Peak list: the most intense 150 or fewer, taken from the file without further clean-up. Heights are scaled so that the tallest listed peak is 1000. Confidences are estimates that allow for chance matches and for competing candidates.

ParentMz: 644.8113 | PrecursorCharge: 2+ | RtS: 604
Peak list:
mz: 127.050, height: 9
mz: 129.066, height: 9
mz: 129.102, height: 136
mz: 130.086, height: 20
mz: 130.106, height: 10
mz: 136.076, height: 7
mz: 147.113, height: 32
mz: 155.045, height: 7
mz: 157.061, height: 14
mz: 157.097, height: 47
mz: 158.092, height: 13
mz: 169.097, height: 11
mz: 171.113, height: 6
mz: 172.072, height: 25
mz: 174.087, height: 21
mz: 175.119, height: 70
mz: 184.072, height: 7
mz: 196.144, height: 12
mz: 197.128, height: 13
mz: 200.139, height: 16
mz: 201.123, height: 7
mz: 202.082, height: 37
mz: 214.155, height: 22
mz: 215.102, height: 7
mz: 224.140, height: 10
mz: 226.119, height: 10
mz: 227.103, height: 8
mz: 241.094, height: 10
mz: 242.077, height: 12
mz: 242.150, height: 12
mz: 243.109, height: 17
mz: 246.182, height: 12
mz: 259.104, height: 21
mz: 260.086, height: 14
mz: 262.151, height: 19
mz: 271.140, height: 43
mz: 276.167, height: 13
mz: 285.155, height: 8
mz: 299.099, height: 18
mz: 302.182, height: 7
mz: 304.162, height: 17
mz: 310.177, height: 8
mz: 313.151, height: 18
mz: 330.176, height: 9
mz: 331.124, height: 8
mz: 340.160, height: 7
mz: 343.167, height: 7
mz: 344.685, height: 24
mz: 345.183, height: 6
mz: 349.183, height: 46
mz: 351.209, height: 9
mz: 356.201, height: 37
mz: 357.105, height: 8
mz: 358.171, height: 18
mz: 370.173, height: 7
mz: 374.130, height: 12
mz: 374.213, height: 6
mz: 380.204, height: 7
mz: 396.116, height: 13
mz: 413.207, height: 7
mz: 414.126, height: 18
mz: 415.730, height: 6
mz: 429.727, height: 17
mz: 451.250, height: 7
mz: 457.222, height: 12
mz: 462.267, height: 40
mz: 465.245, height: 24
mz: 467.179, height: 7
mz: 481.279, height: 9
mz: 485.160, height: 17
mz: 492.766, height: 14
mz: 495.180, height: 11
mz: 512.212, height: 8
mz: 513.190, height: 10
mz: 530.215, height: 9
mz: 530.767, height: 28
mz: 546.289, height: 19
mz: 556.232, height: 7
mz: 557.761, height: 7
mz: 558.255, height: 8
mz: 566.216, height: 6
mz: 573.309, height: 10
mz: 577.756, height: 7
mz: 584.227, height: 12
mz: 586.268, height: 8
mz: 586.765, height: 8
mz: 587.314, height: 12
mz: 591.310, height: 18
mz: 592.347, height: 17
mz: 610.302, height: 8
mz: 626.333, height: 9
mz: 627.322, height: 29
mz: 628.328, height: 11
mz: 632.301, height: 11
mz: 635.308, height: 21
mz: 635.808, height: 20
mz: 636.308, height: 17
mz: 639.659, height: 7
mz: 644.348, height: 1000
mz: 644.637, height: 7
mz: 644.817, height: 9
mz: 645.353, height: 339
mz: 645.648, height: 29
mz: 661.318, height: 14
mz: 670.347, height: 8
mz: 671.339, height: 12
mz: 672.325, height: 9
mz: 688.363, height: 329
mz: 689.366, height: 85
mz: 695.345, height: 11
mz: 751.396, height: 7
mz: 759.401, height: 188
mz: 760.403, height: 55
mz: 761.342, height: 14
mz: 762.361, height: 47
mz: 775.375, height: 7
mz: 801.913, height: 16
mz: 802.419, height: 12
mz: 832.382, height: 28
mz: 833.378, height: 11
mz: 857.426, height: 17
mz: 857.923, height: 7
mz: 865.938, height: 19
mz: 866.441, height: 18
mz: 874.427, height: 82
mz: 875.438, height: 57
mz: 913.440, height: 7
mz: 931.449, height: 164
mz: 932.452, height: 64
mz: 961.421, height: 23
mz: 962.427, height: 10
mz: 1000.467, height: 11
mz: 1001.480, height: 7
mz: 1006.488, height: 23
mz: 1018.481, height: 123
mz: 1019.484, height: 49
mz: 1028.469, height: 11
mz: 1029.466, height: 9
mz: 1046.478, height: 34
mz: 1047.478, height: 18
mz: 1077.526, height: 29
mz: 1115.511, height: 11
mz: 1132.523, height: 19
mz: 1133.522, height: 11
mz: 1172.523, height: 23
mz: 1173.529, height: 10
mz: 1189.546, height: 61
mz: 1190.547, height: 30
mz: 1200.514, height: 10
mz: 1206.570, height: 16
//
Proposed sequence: VGNSGDAPELSSR [99%]
Chemical formula: C51H85N17O22
Theoretical neutral mass: 1287.6055 Da
Mass error: +2.0 ppm
Explained intensity: 45%
Bonds covered: 12 of 12
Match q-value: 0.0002
Precursor neutral mass: 1287.608 Da
Stretches of unproven order: none
Peaks accounted for:
- 129.10: a2
- 130.11: a2 isotope
- 157.10: b2
- 158.09: y1-NH3
- 169.10: internal AP
- 172.07: internal GN
- 174.09: internal NS-CO
- 175.12: y1
- 184.07: internal NS-H2O
- 201.12: internal LS
- 202.08: internal NS
- 227.10: internal PE
- 241.09: internal GNS-H2O
- 242.08: internal SGD-H2O
- 259.10: internal GNS
- 260.09: internal SGD
- 262.15: y2
- 271.14: b3
- 330.18: a4
- 331.12: internal SGDA
- 340.16: b4-H2O
- 344.69: y6²⁺
- 345.18: y6²⁺ isotope
- 349.18: y3
- 358.17: b4
- 374.13: internal NSGD
- 380.20: y7²⁺
- 457.22: y9-H2O²⁺
- 462.27: y4
- 512.21: b6-H2O
- 513.19: b6-NH3
- 557.76: y11-H2O²⁺
- 558.26: y11-NH3²⁺
- 584.23: b7-NH3
- 586.27: y12-H2O²⁺
- 586.77: y12-H2O²⁺ isotope
- 591.31: y5
- 670.35: y6-H2O
- 671.34: y6-NH3
- 688.36: y6
- 689.37: y6 isotope
- 759.40: y7
- 760.40: y7 isotope
- 874.43: y8
- 875.44: y8 isotope
- 913.44: y9-H2O
- 931.45: y9
- 932.45: y9 isotope
- 1000.47: y10-H2O
- 1018.48: y10
- 1019.48: y10 isotope
- 1132.52: y11
- 1133.52: y11 isotope
- 1172.52: y12-NH3
- 1173.53: y12-NH3 isotope
- 1189.55: y12
- 1190.55: y12 isotope

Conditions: Recorded for this sample: strain: H9c2. Peptides were produced with trypsin as the protease. Tandem mass spectra were obtained by HCD.